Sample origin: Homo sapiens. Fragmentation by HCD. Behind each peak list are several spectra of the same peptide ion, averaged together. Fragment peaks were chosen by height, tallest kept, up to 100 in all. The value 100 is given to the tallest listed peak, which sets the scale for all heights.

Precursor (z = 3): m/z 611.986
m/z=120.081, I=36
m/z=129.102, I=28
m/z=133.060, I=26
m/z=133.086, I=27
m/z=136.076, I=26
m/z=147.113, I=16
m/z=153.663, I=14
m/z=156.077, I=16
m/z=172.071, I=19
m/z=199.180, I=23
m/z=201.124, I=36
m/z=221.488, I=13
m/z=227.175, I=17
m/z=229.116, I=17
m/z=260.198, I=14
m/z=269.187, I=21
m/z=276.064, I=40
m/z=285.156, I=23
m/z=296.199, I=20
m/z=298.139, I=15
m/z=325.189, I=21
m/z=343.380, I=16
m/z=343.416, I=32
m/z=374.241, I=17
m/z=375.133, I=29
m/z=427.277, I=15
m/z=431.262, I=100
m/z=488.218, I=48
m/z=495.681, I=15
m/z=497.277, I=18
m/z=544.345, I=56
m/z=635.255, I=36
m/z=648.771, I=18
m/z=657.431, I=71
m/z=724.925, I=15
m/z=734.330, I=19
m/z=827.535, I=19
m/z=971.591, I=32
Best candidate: DC[+57.0215]VLM[+15.9949]VEGSGLLLGNLK (near certain)
PTMs: carbamidomethylation on C2 and oxidation on M5; Theoretical neutral mass: 1832.9376 Da; Backbone bonds with an ion: 13 of 16; Protein: Protein-glutamine gamma-glutamyltransferase E (TGM3, Q08188); Location: 627-643; Protein's organism: Homo sapiens; Order taken from the database: D1-C2, G8-S9, G10-L11
Identified fragments: 129.102 y1-H2O, 147.113 y1, 172.071 int. GN, 199.180 int. LL-CO, 201.124 int. VE-CO, 227.175 int. LL, 229.116 int. VE, 260.198 y2, 276.064 b2, 285.156 int. LGN, 374.241 y3, 375.133 b3, 431.262 y4, 488.218 b4, 544.345 y5, 635.255 b5, 657.431 y6, 734.330 b6, 827.535 y8, 971.591 y10